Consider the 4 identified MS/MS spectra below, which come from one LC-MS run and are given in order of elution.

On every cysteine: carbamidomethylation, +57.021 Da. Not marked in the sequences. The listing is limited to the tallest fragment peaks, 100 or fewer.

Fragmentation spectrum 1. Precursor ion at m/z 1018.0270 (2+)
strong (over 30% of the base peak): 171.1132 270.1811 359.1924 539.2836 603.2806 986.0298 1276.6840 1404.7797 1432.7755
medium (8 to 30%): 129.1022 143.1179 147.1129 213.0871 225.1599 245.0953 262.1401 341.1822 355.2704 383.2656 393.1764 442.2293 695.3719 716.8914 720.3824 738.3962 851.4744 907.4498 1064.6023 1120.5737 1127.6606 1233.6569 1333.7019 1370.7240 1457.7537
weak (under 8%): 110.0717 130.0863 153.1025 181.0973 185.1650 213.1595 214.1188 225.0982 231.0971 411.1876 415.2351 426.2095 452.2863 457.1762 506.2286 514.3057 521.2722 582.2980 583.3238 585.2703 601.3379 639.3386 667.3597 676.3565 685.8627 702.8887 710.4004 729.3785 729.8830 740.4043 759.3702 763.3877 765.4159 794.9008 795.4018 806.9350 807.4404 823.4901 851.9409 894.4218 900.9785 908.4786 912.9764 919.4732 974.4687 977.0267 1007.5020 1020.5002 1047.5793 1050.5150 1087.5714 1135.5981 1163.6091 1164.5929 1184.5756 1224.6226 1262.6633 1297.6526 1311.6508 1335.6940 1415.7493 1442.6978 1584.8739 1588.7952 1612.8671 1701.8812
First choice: AVVLMSHLGRPDGVPM[Oxidation]PDK, probability 99%
Peak annotations: 359.19 y3 | 270.18 b3 | 539.28 y5-CH4SO | 1404.78 a14 | 171.11 b2 | 603.28 y5 | 1276.68 b12 | 1432.78 b14 | 986.03 precursor-CH4SO++ | 245.10 int. PM[Oxidation] | 1120.57 y11-CH4SO | 383.27 b4 | 143.12 a2 | 147.11 y1 | 341.18 y3-H2O | 1064.60 b10 | 695.37 y7-CH4SO | 262.14 y2 | 1457.75 y14-CH4SO | 851.47 b8 | 1233.66 y12-CH4SO | 1333.70 b13 | 213.09 int. PD | 129.10 y1-H2O | 442.23 y4-CH4SO | 1370.72 y13-CH4SO | 738.40 b7 | 720.38 b7-H2O | 716.89 b14++ | 907.45 y9-CH4SO | 355.27 a4 | 1588.80 y15-CH4SO | 1612.87 b16-CH4SO | 1184.58 y11 | 130.09 y1-NH3 | 457.18 int. PM[Oxidation]PD | 710.40 a7 | 213.16 int. VL | 759.37 y7 | 514.31 b5 | 110.07 immonium H | 153.10 b2-H2O | 667.36 b13++ | 426.21 int. GRPD | 1415.75 b14-NH3 | 823.49 a8 | 185.17 int. VL-CO | 765.42 b15++ | 1047.58 b10-NH3 | 583.32 b6-H2O | 1297.65 y12 | 506.23 y4 | 1701.88 y16-CH4SO | 601.34 b6 | 225.10 int. SH | 585.27 y5-H2O

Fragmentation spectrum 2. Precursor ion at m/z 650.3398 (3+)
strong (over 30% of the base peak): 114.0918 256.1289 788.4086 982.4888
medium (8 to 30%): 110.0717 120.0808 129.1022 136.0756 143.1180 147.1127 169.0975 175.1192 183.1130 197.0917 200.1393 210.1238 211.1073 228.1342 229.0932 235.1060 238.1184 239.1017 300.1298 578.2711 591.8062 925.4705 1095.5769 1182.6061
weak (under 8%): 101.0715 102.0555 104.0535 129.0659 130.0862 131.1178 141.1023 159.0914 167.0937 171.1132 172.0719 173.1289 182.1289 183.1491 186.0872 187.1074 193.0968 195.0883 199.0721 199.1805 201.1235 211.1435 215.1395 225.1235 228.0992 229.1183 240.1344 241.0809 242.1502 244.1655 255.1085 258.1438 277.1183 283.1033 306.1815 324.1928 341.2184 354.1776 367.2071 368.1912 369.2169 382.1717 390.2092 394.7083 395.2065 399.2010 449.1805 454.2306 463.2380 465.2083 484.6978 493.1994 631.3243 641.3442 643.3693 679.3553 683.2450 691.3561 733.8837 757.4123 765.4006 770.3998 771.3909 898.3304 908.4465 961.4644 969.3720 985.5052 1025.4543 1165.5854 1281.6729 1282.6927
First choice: [Acetyl]-VNINGGAVSLGHPIGMSGAR, probability 99%
Peak annotations: 788.41 y8 | 256.13 b2 | 114.09 a1 | 982.49 y10 | 1182.61 y12 | 110.07 immonium H | 578.27 y6 | 229.09 int. NGG | 228.13 a2 | 300.13 int. NGGA | 925.47 y9 | 175.12 y1 | 169.10 int. VS-H2O | 238.12 b2-H2O | 1095.58 y11 | 239.10 b2-NH3 | 143.12 int. AV-CO | 591.81 y12++ | 183.11 int. SL-H2O | 129.07 int. GA | 395.21 int. SLGH | 101.07 int. GA-CO | 691.36 y7 | 173.13 int. SL-CO | 195.09 int. GH | 201.12 int. SL | 341.22 a3 | 183.15 int. PI-CO | 172.07 int. NG | 1281.67 y13 | 390.21 y4 | 171.11 int. AV | 167.09 int. GH-CO | 733.88 y16++ | 186.09 int. GGA | 641.34 y13++ | 454.23 y9-H2O++ | 770.40 y8-H2O | 908.45 y9-NH3 | 258.14 int. AVS | 463.24 y9++ | 240.13 int. AVS-H2O | 394.71 y8++ | 1165.59 y12-NH3 | 211.14 int. PI | 187.11 int. VS | 104.05 immonium M | 369.22 b3 | 399.20 int. NING

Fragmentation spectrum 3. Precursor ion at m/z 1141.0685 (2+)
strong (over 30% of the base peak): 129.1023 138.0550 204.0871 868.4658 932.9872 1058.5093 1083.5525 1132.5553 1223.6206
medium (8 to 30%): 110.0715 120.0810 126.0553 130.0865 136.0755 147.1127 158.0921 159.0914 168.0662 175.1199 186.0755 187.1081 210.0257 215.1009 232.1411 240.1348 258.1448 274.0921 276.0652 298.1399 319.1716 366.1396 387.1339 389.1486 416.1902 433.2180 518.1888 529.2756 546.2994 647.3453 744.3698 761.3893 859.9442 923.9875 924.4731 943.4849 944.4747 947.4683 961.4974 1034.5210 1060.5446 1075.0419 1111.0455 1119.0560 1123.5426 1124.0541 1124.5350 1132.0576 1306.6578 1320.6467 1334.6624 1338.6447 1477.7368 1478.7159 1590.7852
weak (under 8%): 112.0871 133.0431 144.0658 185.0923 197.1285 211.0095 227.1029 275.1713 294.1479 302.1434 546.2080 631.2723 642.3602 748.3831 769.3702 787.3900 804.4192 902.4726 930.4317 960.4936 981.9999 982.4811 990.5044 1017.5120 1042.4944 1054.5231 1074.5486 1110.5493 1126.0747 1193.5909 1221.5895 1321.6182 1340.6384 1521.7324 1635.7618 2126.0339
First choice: DVSDEKLRDYIWNTLNSGR, probability 99%
Peak annotations: 932.99 y15++ | 1132.56 precursor-NH3++ | 1083.55 y18++ | 1223.62 y10 | 1058.51 b9 | 868.47 y14++ | 1132.06 precursor-H2O++ | 175.12 y1 | 1338.64 y11 | 947.47 y8 | 761.39 y7 | 1060.54 y9 | 187.11 a2 | 924.47 y15-NH3++ | 1075.04 y18-NH3++ | 136.08 immonium Y | 240.13 int. EK-H2O | 158.09 y1-NH3 | 647.35 y6 | 433.22 y4 | 943.48 b8 | 159.09 immonium W | 319.17 y3 | 215.10 b2 | 923.99 y15-H2O++ | 258.14 int. EK | 744.37 y7-NH3 | 1477.74 y12-NH3 | 1334.66 b11 | 546.30 y5 | 232.14 y2 | 416.19 y4-NH3 | 859.94 y14-NH3++ | 1306.66 a11 | 1320.65 y11-H2O | 1590.79 y13-NH3 | 529.28 y5-NH3 | 787.39 b7 | 1321.62 y11-NH3 | 990.50 y16++ | 769.37 b7-H2O | 112.09 immonium R-NH3 | 1074.55 y18-H2O++ | 1221.59 b10 | 930.43 y8-NH3 | 804.42 y13++ | 302.14 y3-NH3 | 546.21 b5

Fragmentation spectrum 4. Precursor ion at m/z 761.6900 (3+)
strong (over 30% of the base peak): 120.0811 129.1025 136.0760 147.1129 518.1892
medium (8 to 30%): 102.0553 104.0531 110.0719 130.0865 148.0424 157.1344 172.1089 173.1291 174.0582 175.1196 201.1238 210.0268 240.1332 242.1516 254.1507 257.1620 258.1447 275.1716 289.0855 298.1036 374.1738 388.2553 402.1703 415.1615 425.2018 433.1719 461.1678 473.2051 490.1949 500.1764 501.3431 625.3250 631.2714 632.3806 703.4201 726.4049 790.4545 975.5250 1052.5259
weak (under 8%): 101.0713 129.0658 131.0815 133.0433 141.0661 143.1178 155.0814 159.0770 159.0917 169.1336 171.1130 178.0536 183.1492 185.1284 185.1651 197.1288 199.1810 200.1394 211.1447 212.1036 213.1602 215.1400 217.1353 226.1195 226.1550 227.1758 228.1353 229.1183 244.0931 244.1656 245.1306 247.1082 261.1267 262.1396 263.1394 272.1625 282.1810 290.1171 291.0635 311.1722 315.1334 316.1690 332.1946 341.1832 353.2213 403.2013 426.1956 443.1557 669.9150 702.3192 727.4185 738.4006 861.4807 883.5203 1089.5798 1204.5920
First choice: QGEYGLASICN[Deamidated]GGGGASAMLIQK, probability 85%; else another sequence or form, probability 15%
Peak annotations: 136.08 immonium Y | 518.19 b5-NH3 | 129.10 y1-H2O | 147.11 y1 | 258.14 y2-NH3 | 790.45 y7 | 130.09 y1-NH3 | 461.17 b4-NH3 | 201.12 int. SI | 173.13 int. SI-CO | 275.17 y2 | 631.27 b6-NH3 | 257.16 y2-H2O | 157.13 int. LA-CO | 254.15 int. LAS-H2O | 632.38 y5 | 388.26 y3 | 298.10 b3-NH3 | 501.34 y4 | 242.15 int. IQ | 703.42 y6 | 102.06 immonium E | 104.05 immonium M | 975.53 y10 | 101.07 a1 | 217.14 int. ML-CO | 245.13 int. ML | 1089.58 y12 | 702.32 b7-NH3 | 143.12 int. GL-CO | 185.13 int. LA | 199.18 int. LI-CO | 171.11 int. GL | 1204.59 y13 | 403.20 int. SAML | 290.12 int. SAM | 133.04 immonium C(cam) | 861.48 y8 | 141.07 int. AS-H2O | 131.08 int. AS-CO | 315.13 b3 | 227.18 int. LI | 272.16 int. LAS | 316.17 int. AML | 159.08 int. AS | 129.07 int. GA

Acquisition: This one is from Homo sapiens. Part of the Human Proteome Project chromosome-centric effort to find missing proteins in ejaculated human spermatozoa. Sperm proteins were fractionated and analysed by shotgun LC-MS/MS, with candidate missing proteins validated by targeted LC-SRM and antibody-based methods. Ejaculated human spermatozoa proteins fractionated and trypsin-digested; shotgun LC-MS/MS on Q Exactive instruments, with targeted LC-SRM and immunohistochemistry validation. Conditions of this sample: material: ejaculated spermatozoa. Digestion was done with trypsin. The fragmentation method was HCD.